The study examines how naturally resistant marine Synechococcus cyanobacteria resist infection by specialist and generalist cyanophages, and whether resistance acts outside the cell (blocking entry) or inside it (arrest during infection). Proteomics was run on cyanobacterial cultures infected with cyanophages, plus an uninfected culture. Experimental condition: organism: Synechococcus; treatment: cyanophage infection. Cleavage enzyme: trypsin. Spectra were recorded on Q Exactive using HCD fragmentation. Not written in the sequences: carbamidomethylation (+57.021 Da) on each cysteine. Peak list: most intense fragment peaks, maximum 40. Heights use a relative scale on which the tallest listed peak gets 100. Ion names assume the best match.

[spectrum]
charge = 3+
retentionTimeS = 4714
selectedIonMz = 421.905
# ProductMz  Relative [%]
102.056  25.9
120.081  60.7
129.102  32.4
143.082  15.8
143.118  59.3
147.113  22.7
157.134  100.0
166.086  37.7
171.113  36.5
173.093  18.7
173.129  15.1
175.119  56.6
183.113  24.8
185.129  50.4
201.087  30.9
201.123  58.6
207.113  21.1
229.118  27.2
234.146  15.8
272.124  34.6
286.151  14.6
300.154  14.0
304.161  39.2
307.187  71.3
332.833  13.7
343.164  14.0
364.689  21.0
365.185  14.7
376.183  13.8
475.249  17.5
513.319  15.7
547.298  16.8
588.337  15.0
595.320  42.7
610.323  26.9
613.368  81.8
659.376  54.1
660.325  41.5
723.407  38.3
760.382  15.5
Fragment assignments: 143.118 [a2], 723.407 [y6], 171.113 [b2], 129.102 [y1-18], 610.323 [y5], 102.056 [imm. E], 147.113 [y1], 547.298 [y10(2+)]
Best hit: VAAEAVLSM[+15.9949]TKK, strong
PTMs: oxidation on M9
Intensity explained: 20%
Backbone bonds with an ion: 4 of 11
Neutral mass: 1262.693 Da